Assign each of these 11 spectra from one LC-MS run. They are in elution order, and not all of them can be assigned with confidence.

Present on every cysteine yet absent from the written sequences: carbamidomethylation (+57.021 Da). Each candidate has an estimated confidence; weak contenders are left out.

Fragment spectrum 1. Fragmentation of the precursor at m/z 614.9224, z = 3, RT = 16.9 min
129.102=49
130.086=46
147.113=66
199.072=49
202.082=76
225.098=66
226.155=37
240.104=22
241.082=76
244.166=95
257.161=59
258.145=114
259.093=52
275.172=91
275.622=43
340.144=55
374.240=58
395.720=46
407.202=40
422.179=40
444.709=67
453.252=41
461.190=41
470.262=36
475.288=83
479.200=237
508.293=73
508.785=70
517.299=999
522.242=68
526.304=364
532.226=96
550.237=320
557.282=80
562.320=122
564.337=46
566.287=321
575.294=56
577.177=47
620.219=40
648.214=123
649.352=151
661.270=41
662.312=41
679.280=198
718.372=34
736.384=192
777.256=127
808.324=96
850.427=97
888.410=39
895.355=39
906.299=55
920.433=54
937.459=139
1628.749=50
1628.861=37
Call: HSAGS[Phospho]GAEESNSSSTVQK (prob. 0.85); or HS[Phospho]AGSGAEESNSSSTVQK (prob. 0.10)
The peaks do not settle the modification site.
Chemical formula: C68H112N23O35P; Matched intensity: 52%; Taxon: Homo sapiens; Residues the ladder does not order: H1-S2, A3-G6
Annotated peaks (first sequence): b7-H3PO4 (550.24), b6-H3PO4 (479.20), b8-H3PO4 (679.28), y7 (736.38), y6 (649.35), y9 (937.46), b8 (777.26), b7 (648.21), y5 (562.32), y2-NH3 (258.15), y8 (850.43), b9-H3PO4 (808.32), y2 (275.17), y4 (475.29), int(SN) (202.08), int(EE-H2O) (241.08), y1 (147.11), b2 (225.10), y2-H2O (257.16), y3 (374.24), b8-H3PO4 2+ (340.14), b9 (906.30), y9-NH3 (920.43), int(EE) (259.09), y1-H2O (129.10), b6 (577.18), y1-NH3 (130.09), b7-H3PO4 2+ (275.62), a7 (620.22), b5-H3PO4 (422.18), b10-H3PO4 (895.36), y7-H2O (718.37), b6-H3PO4 2+ (240.10)

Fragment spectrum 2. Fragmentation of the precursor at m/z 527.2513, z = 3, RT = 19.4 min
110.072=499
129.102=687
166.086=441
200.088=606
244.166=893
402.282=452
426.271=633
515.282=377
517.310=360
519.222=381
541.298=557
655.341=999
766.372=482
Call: KKEEPSQNDIS[Phospho]PK (prob. 0.99)
Chemical formula: C63H107N18O27P; Matched intensity: 56%; Taxon: Homo sapiens; Residues the ladder does not order: P5-S11, P12-K13
Annotated peaks: y6-H3PO4 (655.34), y2 (244.17), b2 2+ (129.10), y4-H3PO4 (426.27), y5-H3PO4 (541.30), b4 (515.28)

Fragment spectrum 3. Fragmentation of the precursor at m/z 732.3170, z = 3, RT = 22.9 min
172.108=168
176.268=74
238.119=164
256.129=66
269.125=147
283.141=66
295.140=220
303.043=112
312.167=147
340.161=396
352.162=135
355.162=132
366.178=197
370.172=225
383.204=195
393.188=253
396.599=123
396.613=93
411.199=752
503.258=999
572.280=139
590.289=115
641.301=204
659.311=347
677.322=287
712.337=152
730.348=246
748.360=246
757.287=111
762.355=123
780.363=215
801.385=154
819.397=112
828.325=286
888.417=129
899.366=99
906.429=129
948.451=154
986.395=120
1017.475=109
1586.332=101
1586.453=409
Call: GGPGAAPGGASPASSSSAASS[Phospho]PSSGR (prob. 0.60); or GGPGAAPGGASPASSSSAAS[Phospho]SPSSGR (prob. 0.25)
The peaks do not settle the modification site.
Taxon: Homo sapiens
Annotated peaks (first sequence): y5 (503.26), b6 (411.20), b5 (340.16), y7-H3PO4 (659.31), y8 (828.33), b6-H2O (393.19), y8-H3PO4 (730.35), int(PGGAS) (370.17), b11 (780.36), a6 (383.20), int(ASP-H2O) (238.12), y9-H3PO4 (801.39), b13 (948.45), a5 (312.17), b4 (269.13), y6-H3PO4 (572.28), y10-H3PO4 (888.42), b11-H2O (762.36), y10 (986.40), y7 (757.29), b14-H2O (1017.48), y9 (899.37), int(GPGA) (283.14), int(ASP) (256.13)

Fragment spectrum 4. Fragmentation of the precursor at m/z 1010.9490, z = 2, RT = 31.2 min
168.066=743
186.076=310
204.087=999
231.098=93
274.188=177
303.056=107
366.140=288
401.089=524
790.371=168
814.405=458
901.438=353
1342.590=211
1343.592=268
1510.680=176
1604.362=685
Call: TELPS[Phospho]PESAQSPSPSGDVR (prob. 0.55); or TELPSPES[Phospho]AQSPSPSGDVR (prob. 0.35)
The peaks do not settle the modification site.
Taxon: Homo sapiens
Annotated peaks (first sequence): y8 (814.41), y9 (901.44), y2 (274.19), y16-H3PO4 2+ (790.37), b2 (231.10)

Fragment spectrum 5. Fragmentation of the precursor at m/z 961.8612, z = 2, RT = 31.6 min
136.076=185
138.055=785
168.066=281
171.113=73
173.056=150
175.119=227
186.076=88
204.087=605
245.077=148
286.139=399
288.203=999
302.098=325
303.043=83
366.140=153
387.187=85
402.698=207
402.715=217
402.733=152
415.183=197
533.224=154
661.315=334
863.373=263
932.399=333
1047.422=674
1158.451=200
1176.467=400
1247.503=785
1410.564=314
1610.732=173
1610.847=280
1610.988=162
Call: IGDEYAEDS[Phospho]SDEEDIR (prob. 0.95)
Chemical formula: C74H112N19O39P; Matched intensity: 62%; Taxon: Homo sapiens; Residues the ladder does not order: I1-G2, Y5-S9, S10-D11, E12-D14
Annotated peaks: y2 (288.20), y11-H3PO4 (1247.50), y9-H3PO4 (1047.42), y10-H3PO4 (1176.47), b3 (286.14), y5 (661.32), y8-H3PO4 (932.40), int(GDE) (302.10), y12-H3PO4 (1410.56), y7 (863.37), y1 (175.12), b4 (415.18), imm. Y (136.08), int(GD) (173.06), int(DE) (245.08), a4 (387.19), b2 (171.11)

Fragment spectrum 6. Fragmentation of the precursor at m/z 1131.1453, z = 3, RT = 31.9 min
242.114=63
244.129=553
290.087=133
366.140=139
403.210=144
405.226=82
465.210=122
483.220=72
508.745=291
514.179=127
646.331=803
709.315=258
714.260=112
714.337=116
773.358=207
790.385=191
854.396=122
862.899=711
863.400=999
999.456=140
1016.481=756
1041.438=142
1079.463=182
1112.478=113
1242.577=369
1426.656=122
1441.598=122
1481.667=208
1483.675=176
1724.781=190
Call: LEEGVAS[Phospho]DEEAEEAQPGSGPSPEPEGSPPAHPQ (prob. 0.90)
Chemical formula: C138H208N37O61P; Matched intensity: 79%; Taxon: Homo sapiens; Residues the ladder does not order: L1-Q15, P16-S18, P20-S21, P22-E23, P24-E25, G26-S27, P28-H31, P32-Q33
Annotated peaks: y18 2+ 13C (863.40), y6 (646.33), y10 (1016.48), y18 2+ (862.90), y2 (244.13), y12 (1242.58), y10 2+ (508.75), y8-NH3 (773.36), y8 (790.39), y18 (1724.78), y15 (1483.68), int(PPAH) (403.21), b10-H3PO4 (1041.44), y10-NH3 (999.46), b14-H3PO4 (1441.60), y14 (1426.66), b11-H3PO4 (1112.48), int(PGSGPS) (483.22), int(PGS) (242.11)

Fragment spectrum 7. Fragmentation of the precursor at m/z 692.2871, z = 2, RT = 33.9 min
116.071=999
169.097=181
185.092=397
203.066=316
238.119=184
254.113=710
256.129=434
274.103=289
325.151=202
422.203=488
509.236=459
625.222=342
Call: SDASSPTISPASS[Phospho]P (prob. 0.60); or SDASSPTIS[Phospho]PASSP (prob. 0.25)
The peaks do not settle the modification site.
Taxon: Homo sapiens
Annotated peaks (first sequence): y1 (116.07), int(SPA) (256.13), y2-H3PO4 (185.09), y6 (625.22), b2 (203.07), b3 (274.10), int(SPA-H2O) (238.12), int(PA) (169.10)

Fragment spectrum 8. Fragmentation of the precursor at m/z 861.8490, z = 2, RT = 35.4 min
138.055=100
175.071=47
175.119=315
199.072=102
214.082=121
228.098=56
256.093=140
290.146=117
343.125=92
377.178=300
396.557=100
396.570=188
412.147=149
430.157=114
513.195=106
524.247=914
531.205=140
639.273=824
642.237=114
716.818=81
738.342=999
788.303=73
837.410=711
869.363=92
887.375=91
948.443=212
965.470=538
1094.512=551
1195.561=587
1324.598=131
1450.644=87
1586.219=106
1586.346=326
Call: SSGS[Phospho]ETEQVVDFSDR (prob. 0.75); or SS[Phospho]GSETEQVVDFSDR (prob. 0.15); or S[Phospho]SGSETEQVVDFSDR (prob. 0.10)
The peaks do not settle the modification site.
Taxon: Homo sapiens
Annotated peaks (first sequence): y6 (738.34), y4 (524.25), y5 (639.27), y7 (837.41), y10 (1195.56), y9 (1094.51), y8 (965.47), y1 (175.12), y3 (377.18), y8-NH3 (948.44), b6-H3PO4 (531.21), y11 (1324.60), b3-H2O (214.08), y2 (290.15), b5-H3PO4 (430.16), b9-H3PO4 (887.38), y13-H3PO4 (1450.64), b8-H3PO4 (788.30), b2 (175.07)

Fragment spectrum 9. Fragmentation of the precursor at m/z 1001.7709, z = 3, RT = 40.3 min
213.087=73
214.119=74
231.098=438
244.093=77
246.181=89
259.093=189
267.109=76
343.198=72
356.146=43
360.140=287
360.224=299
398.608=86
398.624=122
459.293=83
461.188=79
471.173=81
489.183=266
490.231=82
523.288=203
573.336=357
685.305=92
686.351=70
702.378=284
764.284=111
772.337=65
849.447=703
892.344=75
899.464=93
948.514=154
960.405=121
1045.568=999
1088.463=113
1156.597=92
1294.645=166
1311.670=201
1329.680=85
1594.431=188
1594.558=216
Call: TEEEPVSGSSGSWDQS[Phospho]SQPVFENVNVK (prob. 0.35); or TEEEPVSGSSGSWDQSS[Phospho]QPVFENVNVK (prob. 0.30); or TEEEPVSGS[Phospho]SGSWDQSSQPVFENVNVK (prob. 0.10); or TEEEPVSGSS[Phospho]GSWDQSSQPVFENVNVK (prob. 0.10)
The peaks do not settle the modification site.
Taxon: Homo sapiens
Annotated peaks (first sequence): y9 (1045.57), y7 (849.45), b2 (231.10), y5 (573.34), y3 (360.22), b3 (360.14), y6 (702.38), b4 (489.18), y9 2+ (523.29), int(EE) (259.09), y8 (948.51), y10-NH3 (1156.60), b6 (685.31), y2 (246.18), y12-H3PO4 (1329.68), y4 (459.29), int(VFEN) (490.23), b4-H2O (471.17), a4 (461.19), int(DQ) (244.09), int(NV) (214.12), b2-H2O (213.09), y3-NH3 (343.20), int(PVFENV) (686.35), b7 (772.34), int(EEP) (356.15)

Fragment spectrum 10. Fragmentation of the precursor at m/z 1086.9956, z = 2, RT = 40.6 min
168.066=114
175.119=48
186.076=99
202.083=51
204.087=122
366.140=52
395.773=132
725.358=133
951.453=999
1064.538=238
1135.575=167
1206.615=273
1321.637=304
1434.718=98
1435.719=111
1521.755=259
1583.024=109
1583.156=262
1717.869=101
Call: NSSS[Phospho]PVSLDAALPESSNVYR (prob. 0.70); or NSS[Phospho]SPVSLDAALPESSNVYR (prob. 0.25)
The peaks do not settle the modification site.
Taxon: Homo sapiens
Annotated peaks (first sequence): y8 (951.45), y12 (1321.64), y11 (1206.62), y14 (1521.76), y9 (1064.54), y10 (1135.58), y6 (725.36), y13 13C (1435.72), y16 (1717.87), y13 (1434.72), b2 (202.08), y1 (175.12)

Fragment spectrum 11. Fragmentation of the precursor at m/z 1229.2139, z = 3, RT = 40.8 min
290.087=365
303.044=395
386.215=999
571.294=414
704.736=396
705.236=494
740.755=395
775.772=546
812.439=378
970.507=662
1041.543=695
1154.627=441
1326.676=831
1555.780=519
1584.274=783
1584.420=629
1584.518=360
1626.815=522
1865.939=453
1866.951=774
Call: M[Oxidation]GPPS[Phospho]PGDDEEEAAAAAGAPAAAGATGDLASAQLGGAPNR (prob. 0.85)
Chemical formula: C147H234N45O62PS; Matched intensity: 61%; Taxon: Homo sapiens; Residues the ladder does not order: M1-A19, P20-A22, G24-T26, G27-D28, S31-A32, Q33-L34, G35-A37, P38-R40
Annotated peaks: y3 (386.22), y14 (1326.68), y21 13C (1866.95), y11 (1041.54), y10 (970.51), y18 (1626.82), y17 (1555.78), y21 (1865.94), y12 (1154.63), y6 (571.29), y8 (812.44)

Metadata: The sample analysed here came from Homo sapiens. HA-RelA U2OS lysates; anti-HA magnetic bead IP, RapiGest elution, trypsin digestion, TiO2 phosphopeptide enrichment; nanoLC C18 80 min gradient on Q Exactive HF, DDA top 10. Sample details: strain: U2OS; material: cells; genotype: stable HA-RelA expression; treatment: etoposide; dose: 50 µM; time: 60 min; medium: DMEM with 10% FBS; extract: anti-HA RelA immunoprecipitation, TiO2 phosphopeptide enrichment. Proteins were proteolysed with trypsin. The instrument was Q Exactive HF, and the fragmentation method was HCD.